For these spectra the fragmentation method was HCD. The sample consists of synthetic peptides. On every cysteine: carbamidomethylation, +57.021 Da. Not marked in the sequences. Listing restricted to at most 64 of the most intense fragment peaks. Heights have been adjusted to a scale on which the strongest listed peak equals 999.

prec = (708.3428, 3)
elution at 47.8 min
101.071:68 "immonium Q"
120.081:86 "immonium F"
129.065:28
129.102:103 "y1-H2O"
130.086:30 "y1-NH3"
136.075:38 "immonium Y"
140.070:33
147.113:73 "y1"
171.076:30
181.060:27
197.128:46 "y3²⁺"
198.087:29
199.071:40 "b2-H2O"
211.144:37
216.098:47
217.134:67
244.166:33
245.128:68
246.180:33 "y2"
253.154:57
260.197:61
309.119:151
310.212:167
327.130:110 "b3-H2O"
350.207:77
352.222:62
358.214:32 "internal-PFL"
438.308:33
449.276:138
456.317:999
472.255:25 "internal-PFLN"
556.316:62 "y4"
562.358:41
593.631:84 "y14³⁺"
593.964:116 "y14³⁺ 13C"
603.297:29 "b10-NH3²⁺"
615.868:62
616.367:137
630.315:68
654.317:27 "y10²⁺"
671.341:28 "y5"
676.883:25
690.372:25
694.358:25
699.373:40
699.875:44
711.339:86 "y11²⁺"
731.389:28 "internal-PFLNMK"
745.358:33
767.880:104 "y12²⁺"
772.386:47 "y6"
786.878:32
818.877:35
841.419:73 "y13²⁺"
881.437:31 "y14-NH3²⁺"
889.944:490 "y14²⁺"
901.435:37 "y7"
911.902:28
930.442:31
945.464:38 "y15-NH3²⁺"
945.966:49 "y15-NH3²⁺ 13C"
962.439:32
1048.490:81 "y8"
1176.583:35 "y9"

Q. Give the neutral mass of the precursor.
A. That works out to 2122.007 Da: (m/z − 1.00728) × 3.

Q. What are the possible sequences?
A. ESQPFLNMKFETDYFVK
Certainty: very strong